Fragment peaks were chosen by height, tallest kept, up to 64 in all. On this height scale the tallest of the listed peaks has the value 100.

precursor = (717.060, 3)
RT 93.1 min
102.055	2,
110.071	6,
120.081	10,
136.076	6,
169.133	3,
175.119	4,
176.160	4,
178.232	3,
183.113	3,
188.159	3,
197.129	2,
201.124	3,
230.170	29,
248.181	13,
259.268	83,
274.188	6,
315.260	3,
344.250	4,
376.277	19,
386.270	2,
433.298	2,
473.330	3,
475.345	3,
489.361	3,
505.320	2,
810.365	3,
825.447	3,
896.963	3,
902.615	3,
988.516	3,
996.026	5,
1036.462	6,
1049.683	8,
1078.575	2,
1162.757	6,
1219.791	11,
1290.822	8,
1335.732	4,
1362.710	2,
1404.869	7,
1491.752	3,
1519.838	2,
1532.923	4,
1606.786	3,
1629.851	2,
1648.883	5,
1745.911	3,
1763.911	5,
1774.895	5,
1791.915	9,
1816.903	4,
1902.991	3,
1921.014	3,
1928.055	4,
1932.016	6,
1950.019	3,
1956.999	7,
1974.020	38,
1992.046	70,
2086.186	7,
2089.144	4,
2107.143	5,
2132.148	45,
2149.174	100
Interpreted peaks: nothing assigned
Candidate: no peptide assigned

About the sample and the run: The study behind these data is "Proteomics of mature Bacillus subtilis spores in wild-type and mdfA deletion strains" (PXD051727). In terms of species, the sample is from Bacillus subtilis PY79. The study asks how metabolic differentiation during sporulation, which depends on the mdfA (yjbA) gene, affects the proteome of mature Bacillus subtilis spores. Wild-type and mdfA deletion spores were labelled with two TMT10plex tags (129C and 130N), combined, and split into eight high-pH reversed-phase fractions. Conditions of this sample: strain: PY79; material: mature spores; extract: high pH reversed-phase peptide fraction; fraction: 5. Enzyme used for proteolysis: trypsin. Note that the instrument was Orbitrap Fusion.